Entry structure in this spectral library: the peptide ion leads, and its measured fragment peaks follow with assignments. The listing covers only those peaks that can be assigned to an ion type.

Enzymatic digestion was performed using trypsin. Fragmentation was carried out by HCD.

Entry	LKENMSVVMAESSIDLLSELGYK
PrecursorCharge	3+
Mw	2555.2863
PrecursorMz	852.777
|Ion m/z|I(rel)|Annotation|
|:---|:---|:---|
|367.20|0.32|y3|
|403.19|0.14|SSID internal|
|480.28|0.41|y4|
|609.32|0.29|y5|
|685.33|0.16|b6-18|
|696.36|0.84|y6|
|753.90|0.58|y14-18^2|
|784.40|0.14|b7-18|
|802.42|0.31|b7|
|809.44|0.67|y7|
|901.48|0.57|b8|
|922.52|0.30|y8|
|1032.52|0.26|b9|
|1037.54|1.00|y9|
|1150.63|0.32|y10|
|1237.68|0.25|y11|
|1324.69|0.26|y12|
|1506.80|0.28|y14-18|
|1507.77|0.15|y14-17|
//
Match probability: 0.90

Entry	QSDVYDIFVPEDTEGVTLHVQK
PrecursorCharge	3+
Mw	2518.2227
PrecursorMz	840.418
|Ion m/z|I(rel)|Annotation|
|:---|:---|:---|
|199.11|0.19|PE-28 internal|
|201.12|0.12|VT internal|
|216.10|0.15|b2|
|227.10|0.29|PE internal|
|258.15|0.10|y2-17|
|261.16|0.09|IF internal|
|313.12|0.08|b3-18|
|331.13|0.12|b3|
|342.13|0.16|PED internal|
|374.24|0.08|y3|
|376.19|0.14|DIF internal|
|378.17|0.11|DVY internal|
|392.18|0.13|YDI internal|
|413.17|0.19|b4-17|
|430.19|0.11|b4|
|511.30|0.20|y4|
|624.38|0.07|y5|
|690.28|0.18|b6-18|
|708.28|0.08|b6|
|717.87|0.09|y13-18^2|
|718.37|0.11|y13-18^2 M+1|
|725.42|0.22|y6|
|726.87|0.56|y13^2|
|776.41|0.14|y14^2|
|803.36|0.15|b7-18|
|821.37|0.17|b7|
|881.52|0.21|y8|
|950.43|0.23|b8-18|
|1010.56|0.09|y9|
|1049.49|0.10|b9-18|
|1226.65|0.13|y11|
|1452.74|1.00|y13|
//
Match probability: 0.99

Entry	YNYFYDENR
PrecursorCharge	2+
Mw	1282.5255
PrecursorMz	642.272
|Ion m/z|I(rel)|Annotation|
|:---|:---|:---|
|136.08|1.00|immonium Y|
|175.12|0.08|y1|
|250.12|0.16|a2|
|261.09|0.13|b2-17|
|278.11|0.51|b2|
|283.14|0.09|YF-28 internal|
|289.16|0.11|y2|
|311.14|0.03|YF internal|
|418.21|0.19|y3|
|424.15|0.02|b3-17|
|441.18|0.05|b3|
|533.23|0.16|y4|
|696.30|0.45|y5|
|843.37|0.43|y6|
|1006.43|0.41|y7|
|1103.45|0.03|y8-17|
//
Match probability: 0.99